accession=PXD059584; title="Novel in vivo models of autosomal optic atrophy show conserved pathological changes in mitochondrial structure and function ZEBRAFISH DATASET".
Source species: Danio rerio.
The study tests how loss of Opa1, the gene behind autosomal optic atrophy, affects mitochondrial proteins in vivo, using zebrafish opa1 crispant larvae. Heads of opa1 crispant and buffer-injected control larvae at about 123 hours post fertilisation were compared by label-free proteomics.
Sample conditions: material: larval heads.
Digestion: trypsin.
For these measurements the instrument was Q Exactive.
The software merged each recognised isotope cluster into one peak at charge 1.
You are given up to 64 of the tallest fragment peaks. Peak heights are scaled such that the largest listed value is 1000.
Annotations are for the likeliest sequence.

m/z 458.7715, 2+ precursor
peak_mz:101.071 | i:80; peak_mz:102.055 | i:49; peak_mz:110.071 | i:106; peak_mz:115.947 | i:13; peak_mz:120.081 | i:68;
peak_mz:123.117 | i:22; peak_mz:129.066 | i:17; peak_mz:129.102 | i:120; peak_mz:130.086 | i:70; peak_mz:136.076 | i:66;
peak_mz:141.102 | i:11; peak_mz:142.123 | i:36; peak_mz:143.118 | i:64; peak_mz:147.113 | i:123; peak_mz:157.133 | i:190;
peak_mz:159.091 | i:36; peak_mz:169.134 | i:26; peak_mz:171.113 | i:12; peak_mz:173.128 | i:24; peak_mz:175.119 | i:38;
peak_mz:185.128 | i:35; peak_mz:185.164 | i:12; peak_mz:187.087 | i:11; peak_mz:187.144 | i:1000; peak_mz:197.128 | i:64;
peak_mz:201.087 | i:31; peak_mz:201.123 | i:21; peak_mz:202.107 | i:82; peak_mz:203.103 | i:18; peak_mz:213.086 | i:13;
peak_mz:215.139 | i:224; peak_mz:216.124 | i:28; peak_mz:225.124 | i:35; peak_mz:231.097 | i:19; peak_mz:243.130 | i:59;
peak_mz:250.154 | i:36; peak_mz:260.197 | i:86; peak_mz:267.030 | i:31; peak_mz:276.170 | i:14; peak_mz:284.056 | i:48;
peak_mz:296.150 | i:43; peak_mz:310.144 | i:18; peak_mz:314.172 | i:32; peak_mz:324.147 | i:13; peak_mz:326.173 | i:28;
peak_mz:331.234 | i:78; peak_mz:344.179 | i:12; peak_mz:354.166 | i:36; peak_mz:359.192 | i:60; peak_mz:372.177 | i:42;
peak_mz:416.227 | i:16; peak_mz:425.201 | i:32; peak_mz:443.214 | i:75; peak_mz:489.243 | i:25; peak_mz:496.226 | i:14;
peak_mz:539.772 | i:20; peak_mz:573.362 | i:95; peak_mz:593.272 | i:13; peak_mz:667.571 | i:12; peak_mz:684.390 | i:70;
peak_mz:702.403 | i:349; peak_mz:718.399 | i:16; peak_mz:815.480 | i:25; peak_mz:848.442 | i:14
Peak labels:
m/z 147.113: y1+
m/z 260.197: y2+
m/z 331.234: y3+
m/z 573.362: y5+
m/z 702.403: y6+
m/z 815.480: y7+
m/z 215.139: b2+
m/z 344.179: b3+
m/z 129.102: y1-H2O+
m/z 130.086: y1-NH3+
m/z 684.390: y6-H2O+
m/z 197.128: b2-H2O+
m/z 326.173: b3-H2O+
m/z 187.144: a2+
m/z 157.133: internal-AL-CO
m/z 185.128: internal-AL
m/z 201.087: internal-EA
m/z 314.172: internal-IEA
m/z 354.166: internal-EIE-H2O
m/z 372.177: internal-EIE
m/z 443.214: internal-EIEA
m/z 102.055: E immonium
ID: TLEIEALK
Probability: 0.99
Chemical formula: C41H73N9O14; Calculated mass: 915.5277 Da; Precursor mass error: +0.8 ppm; Share of listed intensity explained: 68%; Bond coverage: 6 of 7; From protein: Uncharacterized protein LOC321113 (neff1, Q7SZP4); Location: 322-329; Order not shown by the fragments: I4-E5